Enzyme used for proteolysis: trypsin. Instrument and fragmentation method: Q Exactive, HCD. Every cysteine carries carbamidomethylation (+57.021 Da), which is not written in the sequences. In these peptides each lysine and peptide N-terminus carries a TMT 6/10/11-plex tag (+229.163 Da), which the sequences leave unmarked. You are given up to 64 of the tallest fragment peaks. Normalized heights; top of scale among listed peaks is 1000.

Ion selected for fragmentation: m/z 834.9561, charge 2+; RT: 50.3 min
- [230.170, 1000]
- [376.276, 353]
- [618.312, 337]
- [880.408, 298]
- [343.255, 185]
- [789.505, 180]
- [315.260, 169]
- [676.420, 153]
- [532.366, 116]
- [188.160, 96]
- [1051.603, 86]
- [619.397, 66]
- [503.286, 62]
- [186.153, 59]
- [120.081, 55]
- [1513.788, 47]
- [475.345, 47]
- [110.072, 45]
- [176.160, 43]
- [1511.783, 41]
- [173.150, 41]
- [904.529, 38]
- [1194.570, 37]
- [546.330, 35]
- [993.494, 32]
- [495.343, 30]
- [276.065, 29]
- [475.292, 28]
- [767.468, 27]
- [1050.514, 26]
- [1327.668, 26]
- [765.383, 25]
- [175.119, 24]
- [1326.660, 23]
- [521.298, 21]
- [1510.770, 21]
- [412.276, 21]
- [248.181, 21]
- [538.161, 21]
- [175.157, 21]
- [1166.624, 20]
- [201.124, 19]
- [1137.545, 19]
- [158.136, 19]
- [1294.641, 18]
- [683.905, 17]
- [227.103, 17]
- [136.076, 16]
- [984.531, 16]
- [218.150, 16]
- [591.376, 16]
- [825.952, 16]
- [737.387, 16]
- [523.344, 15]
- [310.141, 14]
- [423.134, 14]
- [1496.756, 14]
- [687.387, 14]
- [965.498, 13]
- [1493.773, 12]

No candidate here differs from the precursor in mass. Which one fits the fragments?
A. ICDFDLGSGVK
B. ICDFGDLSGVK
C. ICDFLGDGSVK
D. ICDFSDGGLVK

The answer is ICDFDLGSGVK, option A. How many b and y ions does each candidate match? 19 for A, 15 for B, 13 for C and 11 for D.

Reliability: high, 99%
Interpreted peaks: [(120.081, "immonium F"), (230.170, "intact tag"), (276.065, "internal CD"), (315.260, "a1+"), (343.255, "b1+"), (376.276, "y1+"), (423.134, "internal CDF"), (475.292, "a2+"), (475.345, "y2+"), (503.286, "b2+"), (532.366, "y3+"), (538.161, "internal CDFD"), (618.312, "b3+"), (619.397, "y4+"), (676.420, "y5+"), (737.387, "a4+"), (765.383, "b4+"), (789.505, "y6+"), (825.952, "precursor-H2O++"), (880.408, "b5+"), (904.529, "y7+"), (965.498, "a6+"), (993.494, "b6+"), (1050.514, "b7+"), (1051.603, "y8+"), (1137.545, "b8+"), (1166.624, "y9+"), (1194.570, "b9+"), (1326.660, "y10+"), (1327.668, "y10+ isotope")]